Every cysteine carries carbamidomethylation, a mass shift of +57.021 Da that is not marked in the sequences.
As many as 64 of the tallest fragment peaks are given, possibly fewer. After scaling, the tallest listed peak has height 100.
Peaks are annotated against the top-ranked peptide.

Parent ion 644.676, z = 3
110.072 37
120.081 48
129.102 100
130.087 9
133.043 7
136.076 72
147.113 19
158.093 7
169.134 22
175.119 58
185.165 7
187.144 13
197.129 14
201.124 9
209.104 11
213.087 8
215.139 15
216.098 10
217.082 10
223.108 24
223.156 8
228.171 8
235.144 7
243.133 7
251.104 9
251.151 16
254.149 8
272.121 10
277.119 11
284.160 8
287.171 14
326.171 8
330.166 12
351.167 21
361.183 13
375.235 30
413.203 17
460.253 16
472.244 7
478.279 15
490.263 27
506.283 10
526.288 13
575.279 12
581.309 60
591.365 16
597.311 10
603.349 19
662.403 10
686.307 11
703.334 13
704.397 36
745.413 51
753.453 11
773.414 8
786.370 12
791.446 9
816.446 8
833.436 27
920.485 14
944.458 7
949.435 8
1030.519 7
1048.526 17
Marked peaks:
- y1, 175.119
- y3, 375.235
- y4, 490.263
- y5, 603.349
- y6, 704.397
- y7, 833.436
- y9, 1048.526
- b2, 228.171
- b7, 753.453
- y1-NH3, 158.093
- y8-NH3, 944.458
- y9-H2O, 1030.519
- internal PVS, 284.160
- internal SEL, 330.166
- internal PVSE, 413.203
- internal QETL, 472.244
- internal PVSEL, 526.288
Call: VKPVSELMSQETLDSLR
Chance of being right: 99%
Modifications: none; Calculated mass: 1931.0034 Da; Bonds covered: 9 of 16; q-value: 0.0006; Neutral mass: 1931.006 Da; Order taken from the database: V1-K2, P3-L7, S9-Q10, S15-L16

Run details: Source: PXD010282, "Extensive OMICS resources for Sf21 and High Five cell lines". The study's record names Spodoptera frugiperda and Trichoplusia ni. Conditions of this sample: strain: Sf21; material: cells; extract: tryptic peptides, high pH reversed-phase prefractionated; method: MaxQuant Andromeda peak list, HCD FTMS. Peptides were produced with trypsin as the protease. Peaks come from MaxQuant's processed lists, in which most multiply charged fragments are given as 1+.